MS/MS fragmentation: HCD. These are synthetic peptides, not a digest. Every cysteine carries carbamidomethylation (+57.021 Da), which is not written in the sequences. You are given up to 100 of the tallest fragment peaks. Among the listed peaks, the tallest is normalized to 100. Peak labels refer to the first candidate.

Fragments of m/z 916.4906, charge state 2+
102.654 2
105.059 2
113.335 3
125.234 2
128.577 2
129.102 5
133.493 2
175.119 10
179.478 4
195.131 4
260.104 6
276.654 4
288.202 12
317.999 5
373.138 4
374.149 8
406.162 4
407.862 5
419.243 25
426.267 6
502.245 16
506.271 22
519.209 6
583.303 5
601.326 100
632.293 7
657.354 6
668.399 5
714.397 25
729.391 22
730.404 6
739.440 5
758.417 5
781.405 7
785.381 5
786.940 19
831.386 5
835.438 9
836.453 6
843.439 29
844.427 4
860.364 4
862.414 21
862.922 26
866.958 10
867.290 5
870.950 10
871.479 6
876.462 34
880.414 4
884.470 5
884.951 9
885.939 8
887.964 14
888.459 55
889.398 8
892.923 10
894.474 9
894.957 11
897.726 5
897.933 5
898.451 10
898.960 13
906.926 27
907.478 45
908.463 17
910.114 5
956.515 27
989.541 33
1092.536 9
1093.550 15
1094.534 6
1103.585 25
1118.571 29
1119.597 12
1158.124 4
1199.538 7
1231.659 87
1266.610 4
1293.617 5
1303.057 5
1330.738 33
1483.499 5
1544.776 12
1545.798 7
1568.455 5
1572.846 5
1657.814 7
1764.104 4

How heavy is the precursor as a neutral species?
It is 1830.967 Da, since (m/z − 1.00728) × 2 gives that value.

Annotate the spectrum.
y5 = 601.326, b11 = 1231.659, precursor-H2O++ = 907.478, y7 = 876.462, y8 = 989.541, y11 = 1330.738, b8 = 843.439, y9 = 1118.571, b9 = 956.515, b7 = 714.397, b10 = 1103.585, y6 = 729.391, y14++ = 786.940, b5 = 502.245, y2 = 288.202, b14 = 1544.776, y1 = 175.119, y15++ = 866.958, b4 = 374.149, b2 = 260.104, y11-NH3++ = 657.354, y13++ = 758.417, y14 = 1572.846, b6-H2O = 583.303

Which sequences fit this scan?
VCGGKVLELFQPSELR
Reliability: firm

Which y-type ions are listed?
y1, y2, y5, y6, y7, y8, y9, y11, y13, y14 and y15.

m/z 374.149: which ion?
The m/z 374.149 peak is b4, meaning the first 4 residues (VCGG), charge 1+.

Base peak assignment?
The ion at m/z 601.326 is y5, corresponding to the last 5 residues (PSELR), charge 1+.

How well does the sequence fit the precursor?
The deviation from the calculated m/z of 916.4904 is +0.2 ppm.